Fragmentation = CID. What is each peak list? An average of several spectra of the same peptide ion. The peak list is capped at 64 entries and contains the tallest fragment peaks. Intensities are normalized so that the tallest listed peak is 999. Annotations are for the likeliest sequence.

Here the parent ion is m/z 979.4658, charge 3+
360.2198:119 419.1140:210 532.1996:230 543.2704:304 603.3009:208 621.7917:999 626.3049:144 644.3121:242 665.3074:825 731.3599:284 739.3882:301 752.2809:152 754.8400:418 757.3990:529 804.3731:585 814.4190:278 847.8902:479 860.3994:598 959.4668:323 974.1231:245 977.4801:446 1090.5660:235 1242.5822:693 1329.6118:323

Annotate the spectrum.
y3+ at 360.2198 | y5+ at 603.3009 | y6+ at 731.3599 | y7+ at 860.3994 | y8+ at 959.4668 | y11+ at 1242.5822 | y11++ at 621.7917 | y12+ at 1329.6118 | y12++ at 665.3074 | b5+ at 543.2704 | b6+ at 644.3121 | b7+ at 757.3990 | b8+ at 814.4190 | b9+ at 977.4801 | b10+ at 1090.5660 | b6-H2O+ at 626.3049 | b7-H2O+ at 739.3882 | C(cam)EE internal at 419.1140 | LC(cam)EE internal at 532.1996

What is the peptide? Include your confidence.
QATLETLGYLC(cam)EEVSPDAVEQDQVNK
Confidence in the match: secure, 98%